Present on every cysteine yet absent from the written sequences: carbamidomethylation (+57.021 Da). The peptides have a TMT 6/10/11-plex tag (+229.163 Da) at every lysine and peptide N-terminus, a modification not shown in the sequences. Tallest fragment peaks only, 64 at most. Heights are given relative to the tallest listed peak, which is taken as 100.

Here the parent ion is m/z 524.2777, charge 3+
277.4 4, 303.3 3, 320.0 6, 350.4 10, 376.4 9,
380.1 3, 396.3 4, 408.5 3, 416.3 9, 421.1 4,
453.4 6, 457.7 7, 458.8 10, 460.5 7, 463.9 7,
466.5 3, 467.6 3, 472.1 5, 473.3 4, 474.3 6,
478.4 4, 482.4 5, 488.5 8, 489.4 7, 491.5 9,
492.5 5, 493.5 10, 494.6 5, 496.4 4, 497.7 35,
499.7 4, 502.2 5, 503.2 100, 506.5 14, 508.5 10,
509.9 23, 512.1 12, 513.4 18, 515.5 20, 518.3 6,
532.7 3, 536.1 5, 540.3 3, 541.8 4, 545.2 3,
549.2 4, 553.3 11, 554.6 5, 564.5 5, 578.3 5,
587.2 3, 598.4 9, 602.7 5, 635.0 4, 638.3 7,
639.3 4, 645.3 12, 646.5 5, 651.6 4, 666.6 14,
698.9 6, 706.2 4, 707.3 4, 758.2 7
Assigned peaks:
y2: 303.3
y3: 416.3
y4: 553.3
y5: 666.6
b2: 474.3
b4: 645.3
b7++: 509.9
b3-H2O: 513.4
a3: 503.2
b4 isotope: 646.5
Possible sequences:
  EDGNLM(+15.99)LHLQR - 0.99
Molecular formula: C63[13C]4H112N19[15N]O21S
Calculated mass: 1569.8136 Da
Mass error: -1.5 ppm
Bond coverage: 6 of 10
Species: Homo sapiens
Measured neutral mass: 1569.811 Da
Order taken from the database: E1-D2, G3-N4, L5-M6, Q10-R11

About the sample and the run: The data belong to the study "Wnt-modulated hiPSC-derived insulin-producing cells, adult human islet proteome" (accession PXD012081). The sample originates from Homo sapiens. Conditions of this sample: run type: fraction series; material: hiPSC-derived pancreatic endocrine cells and adult pancreatic islets (mixed in TMT pool); extract: basic pH reversed-phase peptide fraction. Digestion of the proteins employed trypsin. Instrument used: Orbitrap Fusion. Fragmentation used: CID. Fragments were measured at unit resolution, so match them within 0.5 m/z.